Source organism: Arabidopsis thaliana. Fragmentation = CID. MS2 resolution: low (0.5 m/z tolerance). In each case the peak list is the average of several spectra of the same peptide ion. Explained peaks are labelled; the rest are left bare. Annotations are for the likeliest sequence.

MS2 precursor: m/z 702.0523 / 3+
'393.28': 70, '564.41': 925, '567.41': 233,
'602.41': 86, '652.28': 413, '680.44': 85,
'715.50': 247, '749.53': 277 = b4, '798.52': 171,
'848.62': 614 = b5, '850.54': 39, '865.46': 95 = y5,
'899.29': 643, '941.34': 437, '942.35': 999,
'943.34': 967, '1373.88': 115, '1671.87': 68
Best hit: (+304.21)-SPFIVFEDADIDK(+304.21)
Conf.: 85%
Also possible: another sequence or form, probability 15%
Modifications: an iTRAQ 8-plex tag on the N-terminus and an iTRAQ 8-plex tag on K13 | Formula: C83[13C]14H150N20[15N]2O29 | Calculated mass: 2103.1349 Da | Bond coverage: 3 of 12 | Source protein: Aldehyde dehydrogenase family 2 member B4, mitochondrial (ALDH2B4, Q9SU63) | Organism: Arabidopsis thaliana